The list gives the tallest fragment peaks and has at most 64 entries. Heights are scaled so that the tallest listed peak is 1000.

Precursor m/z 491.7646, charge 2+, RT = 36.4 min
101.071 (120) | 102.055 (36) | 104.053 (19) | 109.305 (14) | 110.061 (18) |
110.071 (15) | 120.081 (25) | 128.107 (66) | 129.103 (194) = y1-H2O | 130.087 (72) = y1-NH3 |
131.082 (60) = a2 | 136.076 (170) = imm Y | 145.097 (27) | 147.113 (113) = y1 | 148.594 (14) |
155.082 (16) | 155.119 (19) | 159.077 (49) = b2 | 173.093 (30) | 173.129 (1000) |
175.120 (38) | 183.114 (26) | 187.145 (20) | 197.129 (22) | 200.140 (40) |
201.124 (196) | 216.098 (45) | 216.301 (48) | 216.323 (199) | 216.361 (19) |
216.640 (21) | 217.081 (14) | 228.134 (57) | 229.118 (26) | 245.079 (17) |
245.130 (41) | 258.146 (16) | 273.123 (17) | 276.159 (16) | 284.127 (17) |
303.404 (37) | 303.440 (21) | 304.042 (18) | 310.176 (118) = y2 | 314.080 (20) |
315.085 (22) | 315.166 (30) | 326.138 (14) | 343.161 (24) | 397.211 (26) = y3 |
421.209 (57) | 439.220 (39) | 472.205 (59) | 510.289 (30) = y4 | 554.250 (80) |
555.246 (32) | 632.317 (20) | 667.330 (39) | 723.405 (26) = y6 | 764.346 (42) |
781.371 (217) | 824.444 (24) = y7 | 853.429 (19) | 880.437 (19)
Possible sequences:
1. TGTNVLSYK (confidence 90%)
Mods: none
Elemental formula: C43H71N11O15
Precursor error: +1.6 ppm
Matched intensity: 22%
Bonds covered: 6 of 8
Neutral mass: 981.515 Da
Termini: one end was not made by the enzyme
Order not shown by the fragments: T1-G2, N4-V5

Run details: Proteins were cut into peptides with trypsin. For these spectra the fragmentation method was HCD.